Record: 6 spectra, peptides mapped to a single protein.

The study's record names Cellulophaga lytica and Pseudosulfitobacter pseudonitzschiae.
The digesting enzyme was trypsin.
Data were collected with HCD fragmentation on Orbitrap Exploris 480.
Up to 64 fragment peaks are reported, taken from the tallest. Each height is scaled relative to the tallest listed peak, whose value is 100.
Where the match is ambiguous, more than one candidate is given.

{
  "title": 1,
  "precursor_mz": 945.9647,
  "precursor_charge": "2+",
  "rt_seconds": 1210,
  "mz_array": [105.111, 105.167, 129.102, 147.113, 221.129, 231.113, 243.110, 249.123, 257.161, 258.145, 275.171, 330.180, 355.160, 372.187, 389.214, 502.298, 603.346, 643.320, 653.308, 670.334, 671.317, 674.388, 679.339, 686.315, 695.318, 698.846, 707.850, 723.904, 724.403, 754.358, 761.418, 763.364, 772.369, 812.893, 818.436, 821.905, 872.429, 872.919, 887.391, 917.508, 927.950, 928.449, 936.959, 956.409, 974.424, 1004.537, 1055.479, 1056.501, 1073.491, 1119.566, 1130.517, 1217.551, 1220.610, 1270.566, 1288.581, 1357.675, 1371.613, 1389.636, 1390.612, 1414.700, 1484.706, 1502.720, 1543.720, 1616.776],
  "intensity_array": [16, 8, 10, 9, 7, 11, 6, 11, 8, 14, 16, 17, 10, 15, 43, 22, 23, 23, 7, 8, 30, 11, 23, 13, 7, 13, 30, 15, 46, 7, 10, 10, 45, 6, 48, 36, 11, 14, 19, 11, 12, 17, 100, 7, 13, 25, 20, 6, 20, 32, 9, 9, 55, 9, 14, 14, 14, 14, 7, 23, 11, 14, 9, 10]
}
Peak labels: y1 +K (147.11), y2 +Q (275.17), y3 +N (389.21), y4 +L (502.30), y5 +T (603.35), y6 +A (674.39), y7 +S (761.42), y8 +G (818.44), y9 +V (917.51), y10 +S (1004.54), y11 +D (1119.57), y12 +T (1220.61), y13 +H (1357.68), y13(2+) (679.34), y14 +G (1414.70), y14(2+) (707.85), y15 +E (1543.72), y16(2+) +V (821.91), y17(2+) +T (872.43), b2 +FT (249.12), b6 (671.32), b7 +T (772.37), b8 +D (887.39), b9 +S (974.42), b10 +V (1073.49), b11 +G (1130.52), b12 +S (1217.55), b13 +A (1288.58), b14 +T (1389.64), b14(2+) (695.32), b15 +L (1502.72), b16 +N (1616.78), b17(2+) +Q (872.92), y1-18 (129.10), y2-18 (257.16), y2-17 (258.15), y3-17 (372.19), y13-18(2+) (670.33), y14-18(2+) (698.85), y15-18(2+) (763.36), y16-18(2+) (812.89), b2-18 (231.11), b3-18 (330.18), b6-18 (653.31), b7-18 (754.36), b9-18 (956.41), b10-18 (1055.48), b13-18 (1270.57), b14-18 (1371.61), b14-18(2+) (686.32), b15-18 (1484.71), a2 (221.13), a6 (643.32), precursor-18(2+) (936.96), NQ internal (243.11)
Peptide candidates: {"FTVEGHTDSVGSATLNQK": "99%"}

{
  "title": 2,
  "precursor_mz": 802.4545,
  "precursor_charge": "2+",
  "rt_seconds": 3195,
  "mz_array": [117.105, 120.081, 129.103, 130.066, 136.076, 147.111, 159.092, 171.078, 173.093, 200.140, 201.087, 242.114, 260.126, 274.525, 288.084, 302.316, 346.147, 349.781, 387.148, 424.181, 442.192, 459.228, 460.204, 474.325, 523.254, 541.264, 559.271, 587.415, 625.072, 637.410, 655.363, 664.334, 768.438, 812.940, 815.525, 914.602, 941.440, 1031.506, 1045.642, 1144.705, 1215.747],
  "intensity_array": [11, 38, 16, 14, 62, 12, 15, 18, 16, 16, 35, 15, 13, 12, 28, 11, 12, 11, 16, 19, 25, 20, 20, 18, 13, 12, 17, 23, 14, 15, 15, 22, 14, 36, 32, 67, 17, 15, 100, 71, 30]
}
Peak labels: y1 +K (147.11), y4 +TIL (474.33), y5 +I (587.42), y7 +DI (815.53), y8 +V (914.60), y9 +M (1045.64), y10 +V (1144.71), y11 +A (1215.75), b2 +AE (201.09), b5 +STA (460.20), b6 +V (559.27), y1-18 (129.10), b5-18 (442.19), b6-18 (541.26), a2 (173.09), a3 (260.13), MVDI internal (459.23)
Peptide candidates: {"AESTAVMVDIITILK": "99%"}

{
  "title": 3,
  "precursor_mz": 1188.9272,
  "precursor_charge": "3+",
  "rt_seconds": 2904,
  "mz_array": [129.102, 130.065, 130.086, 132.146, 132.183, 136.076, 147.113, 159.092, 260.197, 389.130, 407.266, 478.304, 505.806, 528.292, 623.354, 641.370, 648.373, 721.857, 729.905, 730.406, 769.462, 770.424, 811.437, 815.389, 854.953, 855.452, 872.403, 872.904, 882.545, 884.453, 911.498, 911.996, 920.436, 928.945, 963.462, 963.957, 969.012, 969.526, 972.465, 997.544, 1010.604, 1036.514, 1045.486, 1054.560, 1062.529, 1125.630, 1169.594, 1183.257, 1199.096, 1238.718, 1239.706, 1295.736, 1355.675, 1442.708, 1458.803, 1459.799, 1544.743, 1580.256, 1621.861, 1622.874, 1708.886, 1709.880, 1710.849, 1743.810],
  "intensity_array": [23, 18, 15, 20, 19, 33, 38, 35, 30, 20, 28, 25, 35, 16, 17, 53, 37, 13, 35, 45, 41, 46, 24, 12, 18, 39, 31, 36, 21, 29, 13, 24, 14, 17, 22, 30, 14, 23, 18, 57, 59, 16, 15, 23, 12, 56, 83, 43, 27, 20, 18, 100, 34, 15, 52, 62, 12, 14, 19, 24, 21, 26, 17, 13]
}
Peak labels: y1 +K (147.11), y2 +L (260.20), y3 +F (407.27), y4 +A (478.30), y6 +KY (769.46), y7 +I (882.55), y9 +GA (1010.60), y9(2+) (505.81), y10 +D (1125.63), y11 +L (1238.72), y12 +G (1295.74), y12(2+) (648.37), y13 +Y (1458.80), y13(2+) (729.91), y14 +Y (1621.86), y14(2+) (811.44), y15 +S (1708.89), y15(2+) (854.95), y16(2+) +L (911.50), y17(2+) +D (969.01), y30(2+) (1710.85), b5 (528.29), b6 +I (641.37), b7 +E (770.42), b8 +N (884.45), b9 +L (997.54), b10 +G (1054.56), b11 +D (1169.59), b12 +W (1355.68), b13 +S (1442.71), b13(2+) (721.86), b16 +ADD (1743.81), b16(2+) (872.40), b17(2+) +L (928.95), b18(2+) +S (972.47), y1-18 (129.10), y1-17 (130.09), b17-17(2+) (920.44), b18-18(2+) (963.46), b18-17(2+) (963.96), b19-17(2+) (1045.49), precursor-17(3+) (1183.26), SADD internal (389.13), imm(Y) (136.08), imm(W) (159.09), y13(2+) isotope (730.41), b16(2+) isotope (872.90), y16(2+) isotope (912.00), y13 isotope (1459.80), y14 isotope (1622.87), y15 isotope (1709.88)
Peptide candidates: {"GSLNRIENLGDWSADDLSYYGLDGAIKYAFLK": "99%"}

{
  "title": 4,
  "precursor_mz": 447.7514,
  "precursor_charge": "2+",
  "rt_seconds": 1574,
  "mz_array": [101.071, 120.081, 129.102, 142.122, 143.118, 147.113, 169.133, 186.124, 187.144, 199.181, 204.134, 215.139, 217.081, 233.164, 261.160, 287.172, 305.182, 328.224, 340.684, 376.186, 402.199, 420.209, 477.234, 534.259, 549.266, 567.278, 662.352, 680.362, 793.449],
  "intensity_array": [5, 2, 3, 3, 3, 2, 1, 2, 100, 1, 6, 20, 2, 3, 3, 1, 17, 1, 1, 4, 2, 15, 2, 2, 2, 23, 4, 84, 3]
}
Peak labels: y1 +K (147.11), y2 +G (204.13), y3 +T (305.18), y4 +D (420.21), y5 +F (567.28), y6 +L (680.36), y6(2+) (340.68), y7 +I (793.45), b2 +TI (215.14), b3 +L (328.22), y1-18 (129.10), y2-18 (186.12), y3-18 (287.17), y4-18 (402.20), y5-18 (549.27), y6-18 (662.35), a2 (187.14), DT internal (217.08), LF-28 internal (233.16), LF internal (261.16), LFD internal (376.19), LFDT internal (477.23), imm(F) (120.08)
Peptide candidates: {"TILFDTGK": "99%"}

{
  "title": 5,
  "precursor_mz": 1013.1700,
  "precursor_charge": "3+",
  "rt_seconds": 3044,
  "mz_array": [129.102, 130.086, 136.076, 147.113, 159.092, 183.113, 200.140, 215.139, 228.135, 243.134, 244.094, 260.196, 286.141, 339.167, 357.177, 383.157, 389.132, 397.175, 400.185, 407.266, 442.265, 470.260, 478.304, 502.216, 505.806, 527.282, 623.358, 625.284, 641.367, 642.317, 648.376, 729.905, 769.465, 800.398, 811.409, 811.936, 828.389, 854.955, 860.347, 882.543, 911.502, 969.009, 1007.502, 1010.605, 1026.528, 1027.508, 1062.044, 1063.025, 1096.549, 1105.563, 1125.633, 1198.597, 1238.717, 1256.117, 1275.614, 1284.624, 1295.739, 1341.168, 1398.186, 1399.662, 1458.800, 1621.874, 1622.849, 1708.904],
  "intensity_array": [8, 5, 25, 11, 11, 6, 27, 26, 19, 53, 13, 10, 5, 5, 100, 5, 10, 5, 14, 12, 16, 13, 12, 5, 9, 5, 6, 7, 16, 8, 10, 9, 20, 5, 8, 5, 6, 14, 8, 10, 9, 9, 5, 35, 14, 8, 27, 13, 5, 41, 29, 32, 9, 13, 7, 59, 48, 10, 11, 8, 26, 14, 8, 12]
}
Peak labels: y1 +K (147.11), y2 +L (260.20), y3 +F (407.27), y4 +A (478.30), y5 +Y (641.37), y6 +K (769.47), y7 +I (882.54), y9 +GA (1010.61), y9(2+) (505.81), y10 +D (1125.63), y11 +L (1238.72), y12 +G (1295.74), y12(2+) (648.38), y13 +Y (1458.80), y13(2+) (729.91), y14 +Y (1621.87), y15 +S (1708.90), y15(2+) (854.96), y16(2+) +L (911.50), y17(2+) +D (969.01), y18(2+) +D (1026.53), y19(2+) +A (1062.04), y20(2+) +S (1105.56), y21(2+) +W (1198.60), y22(2+) +D (1256.12), y23(2+) +G (1284.62), y24(2+) +L (1341.17), y25(2+) +N (1398.19), b2 +IE (243.13), b3 +N (357.18), b4 +L (470.26), b5 +G (527.28), b6 +D (642.32), b7 +W (828.39), y1-18 (129.10), y1-17 (130.09), y20-18(2+) (1096.55), y23-18(2+) (1275.61), b3-18 (339.17), b6-17 (625.28), a2 (215.14), a4 (442.27), a7 (800.40), precursor-17(3+) (1007.50), NL-28 internal (200.14), NL internal (228.14), EN internal (244.09), LGD internal (286.14), SADD internal (389.13), NLGD internal (400.19), imm(Y) (136.08), imm(W) (159.09)
Peptide candidates: {"IENLGDWSADDLSYYGLDGAIKYAFLK": "99%"}

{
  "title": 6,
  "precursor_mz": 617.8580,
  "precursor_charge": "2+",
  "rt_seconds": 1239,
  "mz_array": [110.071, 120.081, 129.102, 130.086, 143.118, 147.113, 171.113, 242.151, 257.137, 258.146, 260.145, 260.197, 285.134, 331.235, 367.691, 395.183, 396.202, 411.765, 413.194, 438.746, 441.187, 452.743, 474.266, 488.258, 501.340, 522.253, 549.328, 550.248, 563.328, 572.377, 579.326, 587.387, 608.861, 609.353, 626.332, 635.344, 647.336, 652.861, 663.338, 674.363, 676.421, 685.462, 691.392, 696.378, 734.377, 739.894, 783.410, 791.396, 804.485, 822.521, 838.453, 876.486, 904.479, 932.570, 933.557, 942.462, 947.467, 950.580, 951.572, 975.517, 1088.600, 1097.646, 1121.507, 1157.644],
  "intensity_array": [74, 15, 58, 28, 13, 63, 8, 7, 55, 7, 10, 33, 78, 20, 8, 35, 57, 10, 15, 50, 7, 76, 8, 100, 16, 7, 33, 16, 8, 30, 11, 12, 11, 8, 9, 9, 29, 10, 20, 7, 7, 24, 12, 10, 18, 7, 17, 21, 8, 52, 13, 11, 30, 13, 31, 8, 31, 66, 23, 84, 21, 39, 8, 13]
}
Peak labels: y1 +K (147.11), y2 +I (260.20), y3 +A (331.24), y5 +GL (501.34), y6 +A (572.38), y7 +L (685.46), y8 +H (822.52), y8(2+) (411.77), y9 +Q (950.58), y10 +F (1097.65), y10(2+) (549.33), b2 +HF (285.13), b3 +Q (413.19), b4 +H (550.25), b5 +L (663.34), b6 +A (734.38), b6(2+) (367.69), b7 +G (791.40), b7(2+) (396.20), b8 +L (904.48), b8(2+) (452.74), b9 +A (975.52), b9(2+) (488.26), b10 +I (1088.60), y1-18 (129.10), y1-17 (130.09), y9-17 (933.56), b3-18 (395.18), a2 (257.14), a5 (635.34), a8 (876.49), GL-28 internal (143.12), GL internal (171.11), LAG internal (242.15), imm(H) (110.07), imm(F) (120.08)
Peptide candidates: {"HFQHLAGLAIK": "99%"}

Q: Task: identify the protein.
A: OmpA/MotB domain protein (Celly_1243, F0RGP2, Cellulophaga lytica).

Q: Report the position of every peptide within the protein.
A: GSLNRIENLGDWSADDLSYYGLDGAIKYAFLK (91-122), IENLGDWSADDLSYYGLDGAIKYAFLK (96-122), HFQHLAGLAIK (180-190), TILFDTGK (347-354), AESTAVMVDIITILK (359-373), FTVEGHTDSVGSATLNQK (380-397).

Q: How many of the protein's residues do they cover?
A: Coverage: 84 of 452 residues, 19%.